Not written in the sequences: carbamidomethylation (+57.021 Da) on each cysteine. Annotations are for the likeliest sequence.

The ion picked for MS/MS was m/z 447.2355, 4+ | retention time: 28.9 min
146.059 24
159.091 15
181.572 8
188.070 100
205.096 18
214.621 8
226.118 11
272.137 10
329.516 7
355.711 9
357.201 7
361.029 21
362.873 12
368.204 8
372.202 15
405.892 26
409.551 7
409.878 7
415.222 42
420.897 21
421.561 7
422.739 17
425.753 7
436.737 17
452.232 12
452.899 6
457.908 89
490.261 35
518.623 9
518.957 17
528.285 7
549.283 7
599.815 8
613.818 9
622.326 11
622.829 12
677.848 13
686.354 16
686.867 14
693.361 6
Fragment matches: imm. W = 159.091, y1 = 205.096, b3^2 = 214.621, PQ internal = 226.118, b2 = 272.137, b8^3 = 329.516, b6-17^2 = 368.204, b9^3 = 372.202, b10^3 = 415.222, b7-17^2 = 436.737, b11^3 = 457.908, b12^3 = 490.261, b9-17^2 = 549.283, b10-17^2 = 613.818, b10^2 = 622.326, b10^2 13C = 622.829, b11-17^2 = 677.848, b11^2 = 686.354, PQEQPL internal = 693.361
Proposed peptide: RDRPARHPQEQPLW (99%)
Theoretical neutral mass: 1784.9183 Da | Error: -3.0 ppm | Intensity explained: 50% | Cleavages seen: 8 of 13 | Source protein: Proline-rich protein 4 (PRR4, Q16378) | Protein positions: 121-134 | Observed mass: 1784.913 Da | Order taken from the database: R1-D2, P4-P8

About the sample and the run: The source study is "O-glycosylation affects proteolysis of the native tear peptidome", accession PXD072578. Sample organism: Homo sapiens. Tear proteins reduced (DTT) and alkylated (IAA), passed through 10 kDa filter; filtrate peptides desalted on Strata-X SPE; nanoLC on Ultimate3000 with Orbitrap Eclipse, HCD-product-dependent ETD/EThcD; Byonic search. Sample preparation did not include digestion with a protease. Instrument = Orbitrap Eclipse; fragmentation = HCD.